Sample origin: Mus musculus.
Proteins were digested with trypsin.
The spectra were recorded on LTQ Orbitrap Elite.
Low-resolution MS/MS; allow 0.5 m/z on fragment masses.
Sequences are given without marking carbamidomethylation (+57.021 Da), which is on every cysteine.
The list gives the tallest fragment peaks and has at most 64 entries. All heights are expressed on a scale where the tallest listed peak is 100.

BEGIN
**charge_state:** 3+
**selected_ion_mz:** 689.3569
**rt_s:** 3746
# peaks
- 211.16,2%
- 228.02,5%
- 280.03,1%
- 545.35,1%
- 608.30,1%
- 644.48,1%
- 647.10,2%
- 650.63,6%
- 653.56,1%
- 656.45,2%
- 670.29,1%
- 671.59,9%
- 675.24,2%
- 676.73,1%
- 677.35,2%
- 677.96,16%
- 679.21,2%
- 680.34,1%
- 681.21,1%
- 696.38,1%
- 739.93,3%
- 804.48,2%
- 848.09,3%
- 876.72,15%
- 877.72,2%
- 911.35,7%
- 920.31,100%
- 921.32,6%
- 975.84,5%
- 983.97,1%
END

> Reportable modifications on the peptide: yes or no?
Negative.

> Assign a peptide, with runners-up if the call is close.
VQSGSESVIQEYVDLRTR
Certainty: secure

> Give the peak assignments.
920.31  y(16)++
876.72  y(15)++
228.02  b(2)
848.09  y(14)++
739.93  y(12)++
211.16  b(2)-NH3
647.10  y(10)++

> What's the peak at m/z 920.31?
The peak at m/z 920.31 comes from y(16)++, that is, the last 16 residues (SGSESVIQEYVDLRTR), charge 2+.

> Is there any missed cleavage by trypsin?
The count is 1, after R16.

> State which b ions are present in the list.
b2.